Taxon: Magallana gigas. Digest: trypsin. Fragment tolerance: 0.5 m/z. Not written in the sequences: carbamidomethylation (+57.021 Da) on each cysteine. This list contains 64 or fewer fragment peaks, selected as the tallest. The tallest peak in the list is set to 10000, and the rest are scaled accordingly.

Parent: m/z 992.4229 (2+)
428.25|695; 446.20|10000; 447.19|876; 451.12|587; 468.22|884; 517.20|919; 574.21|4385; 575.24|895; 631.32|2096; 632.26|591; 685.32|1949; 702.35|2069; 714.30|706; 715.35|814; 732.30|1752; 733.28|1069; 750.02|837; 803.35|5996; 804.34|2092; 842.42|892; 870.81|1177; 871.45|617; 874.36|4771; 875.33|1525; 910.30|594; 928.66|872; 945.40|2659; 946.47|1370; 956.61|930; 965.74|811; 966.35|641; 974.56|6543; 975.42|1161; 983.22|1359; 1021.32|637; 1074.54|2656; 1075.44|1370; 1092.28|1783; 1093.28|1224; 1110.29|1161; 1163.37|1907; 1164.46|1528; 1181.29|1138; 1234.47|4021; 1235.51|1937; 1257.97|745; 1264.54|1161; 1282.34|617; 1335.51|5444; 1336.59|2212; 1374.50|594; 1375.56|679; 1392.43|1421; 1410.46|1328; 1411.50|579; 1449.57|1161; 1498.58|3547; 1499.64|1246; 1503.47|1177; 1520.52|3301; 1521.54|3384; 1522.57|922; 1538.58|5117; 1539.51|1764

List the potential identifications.
ENGGQYTCEAATQGAPSDK
Posterior probability: 99%

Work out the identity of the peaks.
{"y4": 446.20, "y5": 517.20, "y6": 574.21, "y7": 702.35, "y8": 803.35, "y9": 874.36, "y10": 945.40, "y11": 1074.54, "y12": 1234.47, "y13": 1335.51, "y14": 1498.58, "y14^2": 750.02, "y16^2": 842.42, "y17^2": 870.81, "b8": 910.30, "b10": 1110.29, "b11": 1181.29, "b12": 1282.34, "b13": 1410.46, "b15": 1538.58, "y4-H2O": 428.25, "y7-NH3": 685.32, "b5-H2O": 468.22, "b6-H2O": 631.32, "b7-H2O": 732.30, "b9-H2O": 1021.32, "b10-H2O": 1092.28, "b11-H2O": 1163.37, "b13-H2O": 1392.43, "b14-H2O": 1449.57, "b15-H2O": 1520.52, "b15-NH3": 1521.54, "parent-H2O^2": 983.22, "y4 iso1": 447.19, "y6 iso1": 575.24, "y8 iso1": 804.34, "y9 iso1": 875.33, "y10 iso1": 946.47, "y11 iso1": 1075.44, "b11-H2O iso1": 1164.46, "y12 iso1": 1235.51, "y13 iso1": 1336.59, "b13 iso1": 1411.50, "y14 iso1": 1499.64, "b15-NH3 iso1": 1522.57, "b15 iso1": 1539.51}

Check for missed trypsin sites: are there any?
Zero missed sites.

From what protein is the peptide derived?
Neural cell adhesion molecule 1 (A0A8W8L2H7), residues 384 to 402; number of other genes with the same peptide: 3.